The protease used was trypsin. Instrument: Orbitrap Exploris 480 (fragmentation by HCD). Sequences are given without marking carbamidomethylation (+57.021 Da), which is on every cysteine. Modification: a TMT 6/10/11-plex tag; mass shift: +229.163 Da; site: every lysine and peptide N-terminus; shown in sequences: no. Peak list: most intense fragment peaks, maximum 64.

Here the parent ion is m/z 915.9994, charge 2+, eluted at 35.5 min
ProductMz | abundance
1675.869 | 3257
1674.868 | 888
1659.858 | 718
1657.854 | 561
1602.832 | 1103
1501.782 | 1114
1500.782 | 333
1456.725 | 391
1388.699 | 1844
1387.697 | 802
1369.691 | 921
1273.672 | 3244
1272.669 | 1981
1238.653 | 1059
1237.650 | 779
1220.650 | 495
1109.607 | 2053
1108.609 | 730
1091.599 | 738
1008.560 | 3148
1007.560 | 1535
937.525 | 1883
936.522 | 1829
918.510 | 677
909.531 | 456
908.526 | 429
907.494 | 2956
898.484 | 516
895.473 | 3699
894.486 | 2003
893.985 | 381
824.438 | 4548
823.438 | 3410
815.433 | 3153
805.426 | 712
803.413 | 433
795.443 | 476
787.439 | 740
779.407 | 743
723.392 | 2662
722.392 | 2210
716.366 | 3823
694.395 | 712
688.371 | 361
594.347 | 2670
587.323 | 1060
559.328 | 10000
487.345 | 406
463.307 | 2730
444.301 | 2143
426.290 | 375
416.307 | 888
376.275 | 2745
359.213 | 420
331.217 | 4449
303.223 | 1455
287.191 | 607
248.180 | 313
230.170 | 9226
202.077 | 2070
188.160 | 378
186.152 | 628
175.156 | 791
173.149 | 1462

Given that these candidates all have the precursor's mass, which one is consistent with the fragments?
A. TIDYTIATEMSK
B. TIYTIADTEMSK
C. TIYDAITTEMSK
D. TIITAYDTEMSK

Answer: A
Number of matched b and y ions: 20 for A, 12 for B, 14 for C and 12 for D.

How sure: secure
Peak assignments:
376.275	y1
463.307	y2
594.347	y3
723.392	y4
824.438	y5
895.473	y6
1008.560	y7
1109.607	y8
1272.669	y9
1387.697	y10
1500.782	y11
331.217	b1
444.301	b2
559.328	b3
722.392	b4
823.438	b5
936.522	b6
1007.560	b7
1108.609	b8
1237.650	b9
1091.599	y8-H2O
1369.691	y10-H2O
426.290	b2-H2O
805.426	b5-H2O
918.510	b6-H2O
303.223	a1
416.307	a2
694.395	a4
795.443	a5
908.526	a6
907.494	precursor-NH3^2+
230.170	tag ion
909.531	a6 isotope
937.525	b6 isotope
1238.653	b9 isotope